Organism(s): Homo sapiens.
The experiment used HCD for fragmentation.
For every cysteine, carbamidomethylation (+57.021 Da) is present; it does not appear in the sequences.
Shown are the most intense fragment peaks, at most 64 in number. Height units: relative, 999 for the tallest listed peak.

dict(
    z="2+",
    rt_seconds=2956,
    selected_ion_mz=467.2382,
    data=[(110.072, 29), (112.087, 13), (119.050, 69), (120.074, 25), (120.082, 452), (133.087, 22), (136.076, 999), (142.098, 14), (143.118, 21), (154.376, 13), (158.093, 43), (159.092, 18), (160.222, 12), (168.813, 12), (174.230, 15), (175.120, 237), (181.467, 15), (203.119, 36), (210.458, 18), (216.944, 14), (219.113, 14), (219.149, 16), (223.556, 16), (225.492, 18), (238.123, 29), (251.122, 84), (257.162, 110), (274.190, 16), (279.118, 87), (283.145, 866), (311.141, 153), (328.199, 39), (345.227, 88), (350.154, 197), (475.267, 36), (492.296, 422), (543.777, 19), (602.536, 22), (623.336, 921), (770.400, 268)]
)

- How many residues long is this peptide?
  Residue count: 7.

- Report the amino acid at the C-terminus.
  The residue is arginine (R).

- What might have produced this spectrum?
  1. YFMFAVR, probability 0.99

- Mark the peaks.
  y1 (175.120); y2 (274.190); y3 (345.227); y4 (492.296); y5 (623.336); y6 (770.400); b2 (311.141); y1-NH3 (158.093); y2-NH3 (257.162); y3-NH3 (328.199); y4-NH3 (475.267); a2 (283.145); internal FA (219.113); internal FM-CO (251.122); internal FM (279.118); internal MFA (350.154); immonium R-NH3 (112.087); immonium F (120.082); immonium Y (136.076)

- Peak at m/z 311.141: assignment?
  Assignment for m/z 311.141: b2, i.e. the first 2 residues (YF), charge 1+.

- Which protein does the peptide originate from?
  Opioid growth factor receptor (OGFR, Q9NZT2), residues 256 to 262.

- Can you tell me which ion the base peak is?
  Peak at m/z 136.076, assigned immonium Y: the immonium ion of tyrosine.

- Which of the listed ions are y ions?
  y1, y2, y3, y4, y5 and y6.